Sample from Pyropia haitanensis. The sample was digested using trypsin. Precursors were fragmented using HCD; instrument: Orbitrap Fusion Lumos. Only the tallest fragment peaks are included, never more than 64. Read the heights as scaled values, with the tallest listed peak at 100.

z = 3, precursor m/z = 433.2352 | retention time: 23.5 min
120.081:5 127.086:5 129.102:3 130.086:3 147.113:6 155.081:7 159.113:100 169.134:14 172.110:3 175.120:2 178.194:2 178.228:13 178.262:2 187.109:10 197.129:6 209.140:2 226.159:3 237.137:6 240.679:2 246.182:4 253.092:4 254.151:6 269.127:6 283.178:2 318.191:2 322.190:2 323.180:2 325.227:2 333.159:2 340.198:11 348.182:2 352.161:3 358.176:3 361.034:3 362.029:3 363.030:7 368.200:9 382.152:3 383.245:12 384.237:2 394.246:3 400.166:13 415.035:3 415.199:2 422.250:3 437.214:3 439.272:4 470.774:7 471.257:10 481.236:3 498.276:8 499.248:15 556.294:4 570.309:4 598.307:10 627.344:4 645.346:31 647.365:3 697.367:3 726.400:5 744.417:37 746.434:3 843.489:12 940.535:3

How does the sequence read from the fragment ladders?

The precursor ion at m/z 433.2352 carries charge 3+, so its neutral mass is 1296.684 Da.

y series, read from the C-terminus, beginning at water plus a proton (19.018):
y1 147.113: +128.095 = K
y2 246.182: +99.069 = V
y3 383.245: +137.063 = H
y4 498.276: +115.031 = D
y5 645.346: +147.070 = F
y6 744.417: +99.071 = V
y7 843.489: +99.072 = V
y8 940.535: +97.046 = P
MH+ minus the last y ion: 357.16 = a gap that this step does not resolve

b series, reading in from the N-terminus, initial value a proton (1.007):
b2 187.109: +186.102 = maybe S + V; order not shown
b 358.176: +171.067 = maybe G + N; order not shown

Combined: {186.102}{171.067}PVVFDHVK. These steps give only the mass of each gap.

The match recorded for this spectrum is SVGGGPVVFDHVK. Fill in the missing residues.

186.102 = SV (calculated 186.100)
171.067 = GGG (calculated 171.064)
Total: 1296.683 Da calculated, 1296.684 Da from the precursor.

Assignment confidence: 99%
Peak assignments: 147.113 (y1) | 246.182 (y2) | 383.245 (y3) | 498.276 (y4) | 645.346 (y5) | 323.180 (y5^2) | 744.417 (y6) | 843.489 (y7) | 422.250 (y7^2) | 940.535 (y8) | 470.774 (y8^2) | 556.294 (y11^2) | 187.109 (b2) | 358.176 (b5) | 129.102 (y1-H2O) | 130.086 (y1-NH3) | 481.236 (y4-NH3) | 627.344 (y5-H2O) | 726.400 (y6-H2O) | 437.214 (b6-H2O) | 159.113 (a2) | 169.134 (internal-PV-CO) | 197.129 (internal-PV) | 209.140 (internal-HV-CO) | 237.137 (internal-HV) | 254.151 (internal-GPV) | 269.127 (internal-GGGP) | 400.166 (internal-FDH) | 120.081 (immonium F)